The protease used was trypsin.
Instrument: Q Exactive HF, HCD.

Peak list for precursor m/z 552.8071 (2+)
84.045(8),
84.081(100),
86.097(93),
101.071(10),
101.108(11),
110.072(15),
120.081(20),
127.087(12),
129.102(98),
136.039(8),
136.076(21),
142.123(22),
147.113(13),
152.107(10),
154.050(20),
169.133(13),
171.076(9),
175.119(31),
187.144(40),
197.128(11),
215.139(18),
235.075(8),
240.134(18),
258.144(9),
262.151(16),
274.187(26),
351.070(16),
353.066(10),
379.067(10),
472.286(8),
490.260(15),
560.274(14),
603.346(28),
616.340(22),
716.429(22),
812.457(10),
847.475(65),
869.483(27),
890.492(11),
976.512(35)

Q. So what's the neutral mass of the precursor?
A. Multiplying (m/z − 1.00728) by 2 gives a neutral mass of 1103.600 Da.

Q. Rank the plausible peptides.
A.
1) KEMIISEVR (99%)

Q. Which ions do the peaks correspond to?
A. imm. E-H2O (84.045), imm. K-NH3 (84.081), imm. L/I (86.097), a1 (101.108), y1 (175.119), b2-H2O (240.134), b2 (258.144), y2 (274.187), y4 (490.260), y5 (603.346), y6 (716.429), y7 (847.475), y8 (976.512)

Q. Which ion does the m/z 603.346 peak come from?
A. m/z 603.346: y5, the last 5 residues (ISEVR), charge 1+.